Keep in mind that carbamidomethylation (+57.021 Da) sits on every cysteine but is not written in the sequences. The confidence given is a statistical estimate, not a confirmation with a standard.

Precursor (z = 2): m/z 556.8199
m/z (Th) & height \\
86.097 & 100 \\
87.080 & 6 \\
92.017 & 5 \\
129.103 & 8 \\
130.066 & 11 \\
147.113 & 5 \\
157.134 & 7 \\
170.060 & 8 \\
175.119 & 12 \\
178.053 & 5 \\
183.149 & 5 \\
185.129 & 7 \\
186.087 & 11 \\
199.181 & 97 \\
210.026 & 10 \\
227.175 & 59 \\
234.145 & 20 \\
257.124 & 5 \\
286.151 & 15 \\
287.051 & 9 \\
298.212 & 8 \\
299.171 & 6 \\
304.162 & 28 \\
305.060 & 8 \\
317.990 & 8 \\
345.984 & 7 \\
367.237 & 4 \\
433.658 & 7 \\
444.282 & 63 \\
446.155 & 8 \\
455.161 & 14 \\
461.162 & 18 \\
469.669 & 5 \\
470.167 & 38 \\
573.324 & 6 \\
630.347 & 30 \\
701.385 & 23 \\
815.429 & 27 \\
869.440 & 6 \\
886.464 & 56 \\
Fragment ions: 147.113 -> y1; 234.145 -> y2; 444.282 -> y4; 573.324 -> y5; 630.347 -> y6; 701.385 -> y7; 815.429 -> y8; 886.464 -> y9; 227.175 -> b2; 298.212 -> b3; 129.103 -> y1-H2O; 869.440 -> y9-NH3; 199.181 -> a2; 157.134 -> int LA-CO; 185.129 -> int LA; 186.087 -> int AN; 257.124 -> int ANA; 299.171 -> int LAN; 86.097 -> L/I immonium
Call: LLANAGEPISK
Reliability: 99%
Modified residues: none
Precursor mass error: +1.4 ppm
Intensity explained: 70%
Backbone bonds with an ion: 8 of 10
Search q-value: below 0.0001
Source protein: AMB antimetabolite synthetase AmbB (ambB, Q9I1H0)
Location: 1229-1239
Residues the ladder does not order: P8-I9

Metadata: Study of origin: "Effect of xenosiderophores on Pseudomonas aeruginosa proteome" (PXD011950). The biological material was derived from Pseudomonas aeruginosa PAO1. Sample details: strain: PAO1; material: cell lysate; medium: iron-starvation medium. Proteins were proteolysed with trypsin. Spectra from Q Exactive.